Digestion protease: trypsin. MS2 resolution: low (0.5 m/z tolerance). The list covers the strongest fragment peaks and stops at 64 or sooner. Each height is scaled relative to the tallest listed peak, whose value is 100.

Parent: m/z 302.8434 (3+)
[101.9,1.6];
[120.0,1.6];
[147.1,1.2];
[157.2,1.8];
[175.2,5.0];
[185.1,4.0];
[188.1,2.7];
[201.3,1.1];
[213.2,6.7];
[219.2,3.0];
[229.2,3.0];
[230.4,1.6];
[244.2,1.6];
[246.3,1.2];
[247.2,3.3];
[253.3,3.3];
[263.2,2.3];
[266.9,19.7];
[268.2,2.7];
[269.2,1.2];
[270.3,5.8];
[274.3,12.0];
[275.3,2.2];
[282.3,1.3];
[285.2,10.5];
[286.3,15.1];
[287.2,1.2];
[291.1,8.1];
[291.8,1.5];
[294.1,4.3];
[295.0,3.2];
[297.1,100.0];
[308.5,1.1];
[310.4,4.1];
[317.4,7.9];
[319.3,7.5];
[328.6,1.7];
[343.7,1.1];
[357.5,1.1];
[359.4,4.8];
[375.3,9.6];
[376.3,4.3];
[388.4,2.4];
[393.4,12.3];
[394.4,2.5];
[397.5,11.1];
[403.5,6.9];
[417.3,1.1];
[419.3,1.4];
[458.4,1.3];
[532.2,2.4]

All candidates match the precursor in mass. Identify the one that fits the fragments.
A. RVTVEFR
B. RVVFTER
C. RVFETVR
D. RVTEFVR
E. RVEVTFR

Answer: C (RVFETVR).

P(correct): 85%
Matched peaks:
y1: 175.2
y2: 274.3
y3: 375.3
b3: 403.5
b4: 532.2
b4^2: 266.9
parent-18^3: 297.1